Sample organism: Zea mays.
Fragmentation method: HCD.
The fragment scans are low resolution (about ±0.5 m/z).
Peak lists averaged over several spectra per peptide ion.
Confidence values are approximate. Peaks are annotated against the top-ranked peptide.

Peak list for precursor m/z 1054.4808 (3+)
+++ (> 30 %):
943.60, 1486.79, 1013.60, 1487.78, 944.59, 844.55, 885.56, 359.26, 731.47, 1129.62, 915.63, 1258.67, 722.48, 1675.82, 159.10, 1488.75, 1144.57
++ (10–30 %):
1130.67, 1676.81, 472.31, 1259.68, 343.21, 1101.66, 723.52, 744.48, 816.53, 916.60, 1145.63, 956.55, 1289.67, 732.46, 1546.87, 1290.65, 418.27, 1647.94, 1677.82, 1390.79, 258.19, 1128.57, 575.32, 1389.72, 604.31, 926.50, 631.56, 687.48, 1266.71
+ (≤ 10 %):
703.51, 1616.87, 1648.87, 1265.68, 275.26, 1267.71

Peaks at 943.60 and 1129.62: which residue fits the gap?
The difference is 186.02, which corresponds to tryptophan (W), residue mass 186.08.

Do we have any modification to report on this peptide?
Affirmative: carbamidomethylation on C10.

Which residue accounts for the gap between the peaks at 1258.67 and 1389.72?
The step is 131.05; methionine (M) has residue mass 131.04 and matches it.

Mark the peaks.
y3 +SPR: 359.26
y6 +SYI: 722.48
y7 +Y: 885.56
y8 +A: 956.55
y9 +G: 1013.60
y10 +M: 1144.57
y11 +N: 1258.67
y12 +M: 1389.72
y13 +P: 1486.79
b6: 731.47
b7 +I: 844.55
b8 +V: 943.60
b9 +W: 1129.62
b10 +C[+57.0215]: 1289.67
b12 +QE: 1546.87
b13 +E: 1675.82
b8-NH3: 926.50
a6: 703.51
a7: 816.53
a8: 915.63
y4 or b8++: 472.31
a9 or y18-NH3++: 1101.66
W immonium: 159.10
b6 isotope: 732.46
b8 isotope: 944.59
b9 isotope: 1130.67
y10 isotope: 1145.63
y11 isotope: 1259.68
b10 isotope: 1290.65
y13 isotope: 1487.78
b13 isotope: 1676.81

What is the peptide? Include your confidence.
RYPNAEIVWC[+57.0215]QEEPMNMGAYSYISPR (0.99)

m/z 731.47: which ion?
m/z 731.47 is b6: the first 6 residues (RYPNAE), charge 1+.